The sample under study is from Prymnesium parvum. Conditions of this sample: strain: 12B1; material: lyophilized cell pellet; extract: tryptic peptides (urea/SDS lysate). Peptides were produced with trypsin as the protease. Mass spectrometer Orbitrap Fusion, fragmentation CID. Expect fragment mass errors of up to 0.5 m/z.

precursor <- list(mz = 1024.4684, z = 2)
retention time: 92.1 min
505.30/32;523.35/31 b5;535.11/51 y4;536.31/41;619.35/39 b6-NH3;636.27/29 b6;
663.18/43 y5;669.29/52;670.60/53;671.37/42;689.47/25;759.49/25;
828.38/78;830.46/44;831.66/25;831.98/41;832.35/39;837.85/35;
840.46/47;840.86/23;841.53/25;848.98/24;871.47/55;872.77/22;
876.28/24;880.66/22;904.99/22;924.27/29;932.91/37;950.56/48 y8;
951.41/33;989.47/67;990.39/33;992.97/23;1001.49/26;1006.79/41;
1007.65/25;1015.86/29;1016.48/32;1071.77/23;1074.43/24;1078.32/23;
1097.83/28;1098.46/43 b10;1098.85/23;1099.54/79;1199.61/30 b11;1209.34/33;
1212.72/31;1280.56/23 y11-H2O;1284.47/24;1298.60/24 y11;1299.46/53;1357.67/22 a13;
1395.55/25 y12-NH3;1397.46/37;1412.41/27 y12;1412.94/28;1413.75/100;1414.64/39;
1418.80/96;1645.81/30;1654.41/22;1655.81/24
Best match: (-17.03)-QPVNTINSNFTDAQDC(+57.02)IK [confident, 99%]
Modified residues: cyclisation to pyroglutamate on the N-terminus and carbamidomethylation on C16; Elemental formula: C86H134N24O32S; Calculated monoisotopic mass: 2046.9317 Da; Precursor error: -4.6 ppm; Matched intensity: 19%; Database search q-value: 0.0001; Protein match: NAD-dependent epimerase/dehydratase domain-containing protein (AB1Y20_002882, A0AB34J9V3); Species: Prymnesium parvum; Stretches of unproven order: Q1-T5, S8-F10, D12-A13, D15-K18